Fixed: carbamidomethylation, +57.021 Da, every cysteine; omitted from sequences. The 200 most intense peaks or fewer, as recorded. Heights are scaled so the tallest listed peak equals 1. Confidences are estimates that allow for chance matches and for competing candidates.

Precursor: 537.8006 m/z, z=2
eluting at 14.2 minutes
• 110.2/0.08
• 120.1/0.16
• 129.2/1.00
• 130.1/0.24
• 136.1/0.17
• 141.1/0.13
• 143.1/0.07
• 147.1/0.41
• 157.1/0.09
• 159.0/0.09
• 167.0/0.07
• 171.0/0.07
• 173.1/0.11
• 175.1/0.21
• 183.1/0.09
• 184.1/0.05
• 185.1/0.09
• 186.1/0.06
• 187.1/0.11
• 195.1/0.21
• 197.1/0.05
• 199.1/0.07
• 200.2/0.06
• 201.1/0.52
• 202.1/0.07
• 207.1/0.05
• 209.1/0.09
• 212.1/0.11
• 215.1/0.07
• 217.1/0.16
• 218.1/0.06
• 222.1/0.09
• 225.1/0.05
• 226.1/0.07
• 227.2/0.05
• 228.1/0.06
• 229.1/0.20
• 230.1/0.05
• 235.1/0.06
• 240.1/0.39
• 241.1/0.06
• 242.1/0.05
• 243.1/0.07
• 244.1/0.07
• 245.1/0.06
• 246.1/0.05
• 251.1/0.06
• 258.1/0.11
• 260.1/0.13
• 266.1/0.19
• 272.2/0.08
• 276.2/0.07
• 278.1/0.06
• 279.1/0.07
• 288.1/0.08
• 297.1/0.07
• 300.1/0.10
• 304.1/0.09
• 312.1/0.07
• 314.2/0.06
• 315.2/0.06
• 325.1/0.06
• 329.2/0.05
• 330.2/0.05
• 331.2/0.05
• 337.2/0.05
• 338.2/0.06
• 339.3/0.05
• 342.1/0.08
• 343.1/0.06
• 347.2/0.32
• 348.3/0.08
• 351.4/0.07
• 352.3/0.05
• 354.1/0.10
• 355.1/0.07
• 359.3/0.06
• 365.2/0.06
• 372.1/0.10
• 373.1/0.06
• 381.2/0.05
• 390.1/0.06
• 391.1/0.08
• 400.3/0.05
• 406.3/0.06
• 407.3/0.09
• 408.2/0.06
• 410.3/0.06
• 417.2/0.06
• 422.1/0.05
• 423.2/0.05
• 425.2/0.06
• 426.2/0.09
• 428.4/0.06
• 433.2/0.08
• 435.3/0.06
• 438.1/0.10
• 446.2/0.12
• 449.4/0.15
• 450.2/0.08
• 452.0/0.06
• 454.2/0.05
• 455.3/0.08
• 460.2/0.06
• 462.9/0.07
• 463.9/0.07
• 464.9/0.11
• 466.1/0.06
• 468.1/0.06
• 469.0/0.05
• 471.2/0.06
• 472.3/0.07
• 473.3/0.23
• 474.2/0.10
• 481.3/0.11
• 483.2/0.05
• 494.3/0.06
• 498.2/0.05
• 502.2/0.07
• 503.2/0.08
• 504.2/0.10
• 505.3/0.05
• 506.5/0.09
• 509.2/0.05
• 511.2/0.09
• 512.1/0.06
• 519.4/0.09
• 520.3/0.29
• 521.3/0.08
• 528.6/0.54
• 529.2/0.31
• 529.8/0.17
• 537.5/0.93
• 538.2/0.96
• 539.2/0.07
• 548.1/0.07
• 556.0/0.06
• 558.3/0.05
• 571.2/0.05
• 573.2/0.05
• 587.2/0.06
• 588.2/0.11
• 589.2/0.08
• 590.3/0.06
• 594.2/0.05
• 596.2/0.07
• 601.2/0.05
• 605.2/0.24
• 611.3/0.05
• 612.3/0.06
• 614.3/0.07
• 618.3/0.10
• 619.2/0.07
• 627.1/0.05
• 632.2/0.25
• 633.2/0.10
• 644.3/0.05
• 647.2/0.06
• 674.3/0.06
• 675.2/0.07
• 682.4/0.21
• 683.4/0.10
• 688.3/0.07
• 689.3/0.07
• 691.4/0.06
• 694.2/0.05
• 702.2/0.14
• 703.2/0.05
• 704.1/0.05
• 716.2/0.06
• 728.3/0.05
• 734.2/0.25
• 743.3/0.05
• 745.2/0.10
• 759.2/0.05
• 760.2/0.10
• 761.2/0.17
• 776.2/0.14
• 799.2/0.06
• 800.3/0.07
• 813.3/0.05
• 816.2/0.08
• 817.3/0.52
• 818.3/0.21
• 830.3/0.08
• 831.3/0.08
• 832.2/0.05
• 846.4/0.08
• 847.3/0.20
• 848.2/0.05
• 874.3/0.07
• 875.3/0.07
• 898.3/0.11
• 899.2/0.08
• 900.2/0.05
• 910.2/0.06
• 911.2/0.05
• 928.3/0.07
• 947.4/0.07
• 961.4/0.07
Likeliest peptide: EKGQWVSLK (prob. 99%)
Error: -0.3 ppm | Bond coverage: 8 of 8 | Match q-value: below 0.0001 | From protein: Large ribosomal subunit protein eL21 (RpL21, Q9V9M7) | Residues: 121-129 | Residues whose order the peaks leave open: none
Peak identities: y1 (147.1), y2 (260.1), y3 (347.2), y4 (446.2), y5 (632.2), y6 (760.2), y7 (817.3), y8²⁺ (473.3), b2 (258.1), b6 (728.3), y1-H2O (129.2), b2-H2O (240.1), b3-H2O (297.1), b4-NH3 (426.2), prec-H2O²⁺ (528.6), W immonium (159.0), y5 isotope (633.2), y7 isotope (818.3)

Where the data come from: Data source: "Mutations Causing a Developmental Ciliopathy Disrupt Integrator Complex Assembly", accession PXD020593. The study's record names Drosophila melanogaster and Homo sapiens. Conditions of this sample: strain: S2. The protease here was trypsin. The peptides were measured on Orbitrap Fusion. Fragment tolerance: 0.5 m/z.